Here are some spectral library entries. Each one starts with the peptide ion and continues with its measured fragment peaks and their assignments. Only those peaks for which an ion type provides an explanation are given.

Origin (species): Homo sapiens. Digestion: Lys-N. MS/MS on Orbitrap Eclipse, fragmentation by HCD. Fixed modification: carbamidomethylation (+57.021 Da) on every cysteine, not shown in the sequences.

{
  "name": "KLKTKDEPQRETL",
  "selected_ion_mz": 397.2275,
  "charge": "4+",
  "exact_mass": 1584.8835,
  "peaks": {"132.102": [100.00, "y1+"],"242.185": [22.77, "b2+"],"291.704": [14.53, "b5-NH3++"],"357.731": [14.51, "b6++"],"408.906": [22.94, "b10+++"],"413.739": [56.12, "b7-NH3++"],"422.248": [45.64, "b7++"],"451.920": [75.64, "b11+++"],"470.781": [14.25, "b8++"],"485.600": [55.12, "b12+++"],"518.291": [71.65, "y4+"],"612.312": [28.37, "int PQRET"],"629.319": [18.19, "y5-NH3+"],"646.354": [22.47, "y5+"],"663.858": [15.16, "y11-H2O++"],"843.492": [19.57, "b7+"]}
}
Est. probability: 0.99